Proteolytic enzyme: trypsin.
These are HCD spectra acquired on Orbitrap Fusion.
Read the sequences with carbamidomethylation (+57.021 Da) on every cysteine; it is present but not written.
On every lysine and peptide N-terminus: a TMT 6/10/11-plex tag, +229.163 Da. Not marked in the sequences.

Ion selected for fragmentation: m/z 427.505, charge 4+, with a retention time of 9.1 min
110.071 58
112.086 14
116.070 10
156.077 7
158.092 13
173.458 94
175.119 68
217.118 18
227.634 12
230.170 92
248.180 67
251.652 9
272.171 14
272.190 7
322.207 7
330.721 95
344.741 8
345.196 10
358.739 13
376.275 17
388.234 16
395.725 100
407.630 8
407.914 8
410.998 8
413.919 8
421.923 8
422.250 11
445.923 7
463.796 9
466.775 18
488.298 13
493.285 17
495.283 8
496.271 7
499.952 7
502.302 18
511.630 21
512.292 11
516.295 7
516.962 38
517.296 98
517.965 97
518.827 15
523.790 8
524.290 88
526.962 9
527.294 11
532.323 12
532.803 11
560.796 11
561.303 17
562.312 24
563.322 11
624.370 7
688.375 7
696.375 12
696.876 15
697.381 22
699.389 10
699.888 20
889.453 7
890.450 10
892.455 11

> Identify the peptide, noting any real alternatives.
KESEDQKR
Posterior probability: 0.95
Close rivals: none

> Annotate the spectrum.
330.721 y3²⁺, 230.170 whole tag, 524.290 b5²⁺, 175.119 y1, 511.630 b7³⁺, 466.775 b4²⁺, 388.234 y4²⁺, 112.086 immonium R-NH3, 358.739 b2²⁺, 158.092 y1-NH3, 560.796 y7²⁺, 322.207 y3-NH3²⁺, 496.271 y6²⁺

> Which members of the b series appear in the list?
b2, b4, b5 and b7.

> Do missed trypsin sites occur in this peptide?
2 missed: after K1 and K7.

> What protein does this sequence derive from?
MICOS complex subunit MIC19 (CHCHD3, Q9NX63), residues 77 to 84.